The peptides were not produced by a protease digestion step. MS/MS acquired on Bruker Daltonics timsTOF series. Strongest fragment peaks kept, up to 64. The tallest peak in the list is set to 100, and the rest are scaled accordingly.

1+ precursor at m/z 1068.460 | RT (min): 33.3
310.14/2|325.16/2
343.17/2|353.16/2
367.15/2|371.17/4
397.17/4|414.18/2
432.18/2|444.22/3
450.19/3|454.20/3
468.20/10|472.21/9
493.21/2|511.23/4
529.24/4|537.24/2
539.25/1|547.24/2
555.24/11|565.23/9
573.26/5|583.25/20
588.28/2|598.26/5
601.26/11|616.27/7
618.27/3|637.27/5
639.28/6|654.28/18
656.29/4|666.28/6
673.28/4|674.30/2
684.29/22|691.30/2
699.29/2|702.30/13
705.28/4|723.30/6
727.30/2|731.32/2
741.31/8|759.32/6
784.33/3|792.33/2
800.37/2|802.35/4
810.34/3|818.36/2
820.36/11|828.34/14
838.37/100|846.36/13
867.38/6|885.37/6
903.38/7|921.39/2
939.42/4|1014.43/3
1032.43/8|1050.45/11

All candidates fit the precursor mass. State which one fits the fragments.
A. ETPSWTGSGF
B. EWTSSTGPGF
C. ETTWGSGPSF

Best fit: A
Number of matched b and y ions: 11 for A, 3 for B and 3 for C.

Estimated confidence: confident, 99%
What each peak is: y3 at 310.14, y5 at 468.20, y6 at 654.28, y7 at 741.31, y8 at 838.37, y9 at 939.42, b5 at 601.26, b6 at 702.30, b7 at 759.32, b8 at 846.36, b9 at 903.38, y5-18 at 450.19, y7-18 at 723.30, y8-18 at 820.36, y9-18 at 921.39, b5-18 at 583.25, b6-18 at 684.29, b8-18 at 828.34, b9-18 at 885.37, a5 at 573.26, a8 at 818.36, precursor-18 at 1050.45, internal PSW-18 at 353.16, internal PSW at 371.17, internal SWTG at 432.18, internal TPSW at 472.21, internal PSWTG at 529.24, internal PSWTGS at 616.27